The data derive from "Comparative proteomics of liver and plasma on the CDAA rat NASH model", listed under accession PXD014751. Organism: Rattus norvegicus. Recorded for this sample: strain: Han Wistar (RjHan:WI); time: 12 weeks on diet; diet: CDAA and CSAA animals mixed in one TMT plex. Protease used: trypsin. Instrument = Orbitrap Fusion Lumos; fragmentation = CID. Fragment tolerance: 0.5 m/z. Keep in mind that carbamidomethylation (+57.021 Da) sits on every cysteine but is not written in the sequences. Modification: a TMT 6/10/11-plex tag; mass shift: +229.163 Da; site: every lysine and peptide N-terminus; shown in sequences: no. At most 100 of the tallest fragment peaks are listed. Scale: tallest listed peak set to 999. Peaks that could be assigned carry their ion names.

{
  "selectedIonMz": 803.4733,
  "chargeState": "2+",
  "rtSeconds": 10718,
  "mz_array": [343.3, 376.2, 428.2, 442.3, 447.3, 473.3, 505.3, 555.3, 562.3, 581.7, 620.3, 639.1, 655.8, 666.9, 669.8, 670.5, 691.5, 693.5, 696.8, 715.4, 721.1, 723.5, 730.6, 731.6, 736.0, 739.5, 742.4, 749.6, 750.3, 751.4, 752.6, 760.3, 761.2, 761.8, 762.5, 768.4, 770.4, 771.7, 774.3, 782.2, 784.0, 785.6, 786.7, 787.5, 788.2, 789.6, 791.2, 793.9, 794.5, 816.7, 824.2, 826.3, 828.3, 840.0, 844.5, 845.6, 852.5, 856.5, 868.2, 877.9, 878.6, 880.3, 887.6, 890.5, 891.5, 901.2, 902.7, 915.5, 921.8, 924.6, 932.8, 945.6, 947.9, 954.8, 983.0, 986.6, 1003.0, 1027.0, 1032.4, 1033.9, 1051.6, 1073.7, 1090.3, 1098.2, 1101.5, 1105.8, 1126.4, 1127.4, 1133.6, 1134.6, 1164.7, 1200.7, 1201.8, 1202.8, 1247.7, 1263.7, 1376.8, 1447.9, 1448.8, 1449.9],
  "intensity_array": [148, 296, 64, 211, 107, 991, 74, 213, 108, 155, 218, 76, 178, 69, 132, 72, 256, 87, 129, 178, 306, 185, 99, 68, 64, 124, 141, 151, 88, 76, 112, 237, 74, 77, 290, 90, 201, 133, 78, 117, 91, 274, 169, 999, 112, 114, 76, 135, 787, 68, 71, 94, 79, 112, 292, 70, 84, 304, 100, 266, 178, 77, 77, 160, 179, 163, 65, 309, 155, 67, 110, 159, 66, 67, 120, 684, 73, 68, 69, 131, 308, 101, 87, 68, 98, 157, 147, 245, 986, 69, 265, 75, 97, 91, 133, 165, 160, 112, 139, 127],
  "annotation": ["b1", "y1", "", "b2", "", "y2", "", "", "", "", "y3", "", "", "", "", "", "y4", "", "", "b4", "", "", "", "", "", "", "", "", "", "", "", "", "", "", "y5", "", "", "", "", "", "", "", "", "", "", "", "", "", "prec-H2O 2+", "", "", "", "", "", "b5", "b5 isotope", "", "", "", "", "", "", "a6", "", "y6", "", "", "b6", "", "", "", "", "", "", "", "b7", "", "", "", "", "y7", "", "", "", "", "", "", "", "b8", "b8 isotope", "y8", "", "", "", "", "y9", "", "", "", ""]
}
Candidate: LVLCEAAFPK, 99%
Mods: only the fixed ones; Calculated mass: 1604.9366 Da; Share of listed intensity explained: 39%; Bonds covered: 9 of 9; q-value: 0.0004; Taxon: Rattus norvegicus; Observed mass: 1604.932 Da